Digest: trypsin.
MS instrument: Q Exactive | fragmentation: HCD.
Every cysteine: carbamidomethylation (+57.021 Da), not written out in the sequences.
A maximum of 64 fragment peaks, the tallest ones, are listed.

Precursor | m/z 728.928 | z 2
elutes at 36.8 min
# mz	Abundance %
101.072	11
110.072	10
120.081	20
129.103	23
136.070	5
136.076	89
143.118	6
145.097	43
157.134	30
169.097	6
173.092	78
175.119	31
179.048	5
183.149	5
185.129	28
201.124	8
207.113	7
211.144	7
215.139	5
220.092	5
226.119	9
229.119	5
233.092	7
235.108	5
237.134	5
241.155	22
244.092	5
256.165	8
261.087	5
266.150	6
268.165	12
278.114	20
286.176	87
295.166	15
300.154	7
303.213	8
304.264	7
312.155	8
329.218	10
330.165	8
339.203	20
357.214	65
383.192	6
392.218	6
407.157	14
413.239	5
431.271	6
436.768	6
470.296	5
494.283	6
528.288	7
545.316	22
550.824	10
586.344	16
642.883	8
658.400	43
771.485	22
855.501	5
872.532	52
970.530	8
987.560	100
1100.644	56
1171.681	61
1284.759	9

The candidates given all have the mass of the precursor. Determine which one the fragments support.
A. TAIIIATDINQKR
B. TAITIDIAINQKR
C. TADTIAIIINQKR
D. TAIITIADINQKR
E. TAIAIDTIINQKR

TAIAIDTIINQKR, labeled E.

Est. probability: 0.99
Identified fragments:
imm. Q	101.07
a2	145.10
int(AI-CO)	157.13
b2	173.09
y1	175.12
int(AI)	185.13
int(ID-CO)	201.12
int(TI)	215.14
int(ID)	229.12
int(AIA)	256.17
b3-H2O	268.17
b3	286.18
int(AID)	300.15
y2	303.21
int(IDT-H2O)	312.16
a4	329.22
int(IDT)	330.17
b4-H2O	339.20
b4	357.21
int(IAID)	413.24
y3	431.27
y7^2	436.77
b5	470.30
y8^2	494.28
y4-NH3	528.29
y4	545.32
y9^2	550.82
y10^2	586.34
y11^2	642.88
y5	658.40
y6	771.49
y7-NH3	855.50
y7	872.53
y8-NH3	970.53
y8	987.56
y9	1100.64
y10	1171.68
y11	1284.76